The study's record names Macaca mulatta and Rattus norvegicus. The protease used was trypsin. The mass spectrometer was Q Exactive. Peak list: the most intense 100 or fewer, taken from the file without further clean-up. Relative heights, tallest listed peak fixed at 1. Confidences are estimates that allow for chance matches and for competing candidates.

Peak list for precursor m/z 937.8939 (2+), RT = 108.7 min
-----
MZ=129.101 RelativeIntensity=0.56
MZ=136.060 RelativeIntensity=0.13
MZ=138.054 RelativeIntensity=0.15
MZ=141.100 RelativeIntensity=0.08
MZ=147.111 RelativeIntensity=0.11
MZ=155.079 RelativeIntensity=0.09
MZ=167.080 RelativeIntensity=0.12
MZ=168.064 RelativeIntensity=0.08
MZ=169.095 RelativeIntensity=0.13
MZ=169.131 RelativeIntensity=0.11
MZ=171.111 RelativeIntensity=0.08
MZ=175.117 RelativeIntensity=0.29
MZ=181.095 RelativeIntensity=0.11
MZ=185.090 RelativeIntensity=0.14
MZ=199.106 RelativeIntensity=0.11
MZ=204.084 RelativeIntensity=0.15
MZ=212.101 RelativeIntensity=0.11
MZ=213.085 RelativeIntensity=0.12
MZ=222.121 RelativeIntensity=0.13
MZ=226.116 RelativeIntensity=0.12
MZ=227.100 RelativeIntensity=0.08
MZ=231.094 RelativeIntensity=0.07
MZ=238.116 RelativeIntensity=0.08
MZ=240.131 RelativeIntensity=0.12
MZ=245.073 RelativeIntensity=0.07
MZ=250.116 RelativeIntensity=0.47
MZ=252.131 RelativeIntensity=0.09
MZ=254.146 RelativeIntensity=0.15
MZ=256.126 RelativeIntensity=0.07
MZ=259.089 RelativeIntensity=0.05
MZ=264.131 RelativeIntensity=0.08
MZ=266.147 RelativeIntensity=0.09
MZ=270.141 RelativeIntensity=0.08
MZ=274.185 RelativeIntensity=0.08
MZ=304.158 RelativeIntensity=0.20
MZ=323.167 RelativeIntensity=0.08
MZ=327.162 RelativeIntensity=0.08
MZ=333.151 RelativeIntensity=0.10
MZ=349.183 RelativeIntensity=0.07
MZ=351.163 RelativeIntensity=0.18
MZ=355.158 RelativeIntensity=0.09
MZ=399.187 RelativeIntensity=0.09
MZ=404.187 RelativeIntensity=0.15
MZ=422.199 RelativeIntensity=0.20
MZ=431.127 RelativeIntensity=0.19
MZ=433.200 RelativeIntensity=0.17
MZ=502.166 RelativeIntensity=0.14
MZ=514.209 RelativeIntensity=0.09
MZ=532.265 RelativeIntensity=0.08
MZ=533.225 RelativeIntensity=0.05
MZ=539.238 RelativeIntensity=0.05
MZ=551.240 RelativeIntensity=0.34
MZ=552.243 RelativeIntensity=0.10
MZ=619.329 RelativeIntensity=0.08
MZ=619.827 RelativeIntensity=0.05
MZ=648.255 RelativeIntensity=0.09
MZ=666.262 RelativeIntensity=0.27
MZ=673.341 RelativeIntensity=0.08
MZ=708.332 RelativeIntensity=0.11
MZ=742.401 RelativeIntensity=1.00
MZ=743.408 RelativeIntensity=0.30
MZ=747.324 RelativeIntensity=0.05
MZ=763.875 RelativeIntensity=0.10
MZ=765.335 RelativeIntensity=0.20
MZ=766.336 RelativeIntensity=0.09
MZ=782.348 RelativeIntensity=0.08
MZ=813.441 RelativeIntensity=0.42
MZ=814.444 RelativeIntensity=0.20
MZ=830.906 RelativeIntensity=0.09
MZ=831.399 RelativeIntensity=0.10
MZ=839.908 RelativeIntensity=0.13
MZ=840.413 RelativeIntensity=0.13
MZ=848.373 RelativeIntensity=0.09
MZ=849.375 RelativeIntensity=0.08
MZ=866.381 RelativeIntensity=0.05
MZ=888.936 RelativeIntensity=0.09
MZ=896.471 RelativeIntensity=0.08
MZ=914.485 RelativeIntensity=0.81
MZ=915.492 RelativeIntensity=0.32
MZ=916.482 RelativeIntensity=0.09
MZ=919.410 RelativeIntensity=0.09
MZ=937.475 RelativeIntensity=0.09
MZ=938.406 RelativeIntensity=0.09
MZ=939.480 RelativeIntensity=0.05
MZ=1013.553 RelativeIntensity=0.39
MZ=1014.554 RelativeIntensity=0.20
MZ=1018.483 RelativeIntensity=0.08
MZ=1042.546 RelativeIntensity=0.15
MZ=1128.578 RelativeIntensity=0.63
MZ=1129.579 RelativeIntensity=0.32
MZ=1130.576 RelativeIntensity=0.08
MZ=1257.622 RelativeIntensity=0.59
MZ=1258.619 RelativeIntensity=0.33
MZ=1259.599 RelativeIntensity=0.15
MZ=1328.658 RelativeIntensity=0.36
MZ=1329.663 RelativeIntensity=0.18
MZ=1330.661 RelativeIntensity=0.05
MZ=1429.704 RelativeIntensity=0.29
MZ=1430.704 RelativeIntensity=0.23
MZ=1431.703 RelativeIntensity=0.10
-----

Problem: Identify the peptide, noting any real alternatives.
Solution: {"S[Phospho]T[Phospho]PTAEDVTAPLVEER": "very high"}

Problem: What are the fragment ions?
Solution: 175.117 is y1, 252.131 is PTA-H2O internal, 270.141 is PTA internal, 304.158 is y2, 433.200 is y3, 514.209 is PTAED internal, 532.265 is y4, 742.401 is y6, 743.408 is y6 isotope, 763.875 is y14++, 813.441 is y7, 814.444 is y7 isotope, 896.471 is y8-H2O, 914.485 is y8, 915.492 is y8 isotope, 1013.553 is y9, 1014.554 is y9 isotope, 1128.578 is y10, 1129.579 is y10 isotope, 1130.576 is y10 2nd isotope, 1257.622 is y11, 1258.619 is y11 isotope, 1328.658 is y12, 1329.663 is y12 isotope, 1330.661 is y12 2nd isotope, 1429.704 is y13, 1430.704 is y13 isotope, 1431.703 is y13 2nd isotope

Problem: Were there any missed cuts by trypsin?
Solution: There are none.

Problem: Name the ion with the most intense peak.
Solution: The annotation at m/z 742.401 is y6, which stands for the last 6 residues (PLVEER), charge 1+.

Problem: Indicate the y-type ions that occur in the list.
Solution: y1, y2, y3, y4, y6, y7, y8, y9, y10, y11, y12, y13 and y14.

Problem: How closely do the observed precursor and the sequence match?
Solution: The calculated value is m/z 937.8947, and the resulting error is -0.8 ppm.